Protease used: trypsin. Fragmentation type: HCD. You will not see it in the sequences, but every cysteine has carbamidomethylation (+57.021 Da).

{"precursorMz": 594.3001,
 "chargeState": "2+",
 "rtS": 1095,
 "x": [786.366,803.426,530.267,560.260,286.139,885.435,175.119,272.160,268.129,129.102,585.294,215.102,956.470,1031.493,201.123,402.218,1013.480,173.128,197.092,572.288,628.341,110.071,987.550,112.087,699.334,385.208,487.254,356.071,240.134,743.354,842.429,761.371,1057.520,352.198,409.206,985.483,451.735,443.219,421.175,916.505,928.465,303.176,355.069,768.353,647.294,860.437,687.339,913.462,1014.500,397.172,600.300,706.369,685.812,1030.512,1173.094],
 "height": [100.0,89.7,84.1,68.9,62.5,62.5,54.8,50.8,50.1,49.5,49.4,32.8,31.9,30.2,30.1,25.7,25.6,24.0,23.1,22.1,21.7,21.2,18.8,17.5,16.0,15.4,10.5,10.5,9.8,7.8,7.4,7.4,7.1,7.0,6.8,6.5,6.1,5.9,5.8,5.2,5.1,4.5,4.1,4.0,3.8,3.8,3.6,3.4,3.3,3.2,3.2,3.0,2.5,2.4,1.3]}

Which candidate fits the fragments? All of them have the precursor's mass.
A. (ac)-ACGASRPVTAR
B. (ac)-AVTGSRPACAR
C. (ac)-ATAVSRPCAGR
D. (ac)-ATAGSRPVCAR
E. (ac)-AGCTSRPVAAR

Answer: C

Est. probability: 0.99
Ion assignments: 112.087 imm R-NH3 | 175.119 y1 | 197.092 b2-H2O | 215.102 b2 | 268.129 b3-H2O | 272.160 int(TAV) | 286.139 b3 | 303.176 y3 | 385.208 b4 | 443.219 b8²⁺ | 451.735 y8²⁺ | 487.254 y9²⁺ | 560.260 y5 | 585.294 p-H2O²⁺ | 628.341 b6 | 699.334 y6-NH3 | 786.366 y7-NH3 | 928.465 a9 | 956.470 b9 | 985.483 a10 | 1013.480 b10 | 1057.520 y10-NH3